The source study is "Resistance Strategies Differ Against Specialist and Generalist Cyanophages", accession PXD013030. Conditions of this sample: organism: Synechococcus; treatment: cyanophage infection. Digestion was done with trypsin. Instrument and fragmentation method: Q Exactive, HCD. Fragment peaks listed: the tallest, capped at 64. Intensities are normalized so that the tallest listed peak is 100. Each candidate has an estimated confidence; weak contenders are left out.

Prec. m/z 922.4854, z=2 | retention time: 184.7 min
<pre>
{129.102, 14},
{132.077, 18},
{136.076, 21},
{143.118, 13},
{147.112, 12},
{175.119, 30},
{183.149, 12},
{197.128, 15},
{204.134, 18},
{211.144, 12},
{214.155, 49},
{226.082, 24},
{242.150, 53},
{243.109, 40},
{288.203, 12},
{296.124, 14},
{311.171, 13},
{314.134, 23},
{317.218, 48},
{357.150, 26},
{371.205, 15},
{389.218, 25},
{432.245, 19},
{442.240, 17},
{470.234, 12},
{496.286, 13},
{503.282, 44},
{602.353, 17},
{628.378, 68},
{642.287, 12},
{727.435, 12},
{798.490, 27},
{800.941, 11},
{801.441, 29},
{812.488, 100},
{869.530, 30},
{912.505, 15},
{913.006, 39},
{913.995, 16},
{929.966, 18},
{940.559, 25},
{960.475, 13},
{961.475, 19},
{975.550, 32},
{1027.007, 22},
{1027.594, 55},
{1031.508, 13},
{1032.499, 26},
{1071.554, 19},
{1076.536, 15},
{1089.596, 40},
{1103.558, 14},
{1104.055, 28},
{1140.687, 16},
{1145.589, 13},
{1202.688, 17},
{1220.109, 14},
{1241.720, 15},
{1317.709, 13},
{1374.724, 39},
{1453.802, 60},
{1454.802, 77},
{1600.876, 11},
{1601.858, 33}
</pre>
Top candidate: NQGGLGDINYPLVADLK(cam)
Chance of being right: 0.35
Close rivals: NQGGLGDINYPLVAD(cam)LK (0.10); anything else (0.55)
Localization is not certain.
What each peak is, taking the likeliest candidate: immonium Y 136.076, y1 204.134, b2-NH3 226.082, b2 243.109, y2 317.218, b4 357.150, y3 432.245, a5 442.240, b5 470.234, y4 503.282, y5 602.353, b7 642.287, y15++ 801.441, y7 812.488, y8 975.550, y9 1089.596, y10 1202.688, y11 1317.709, y12 1374.724, y15 1601.858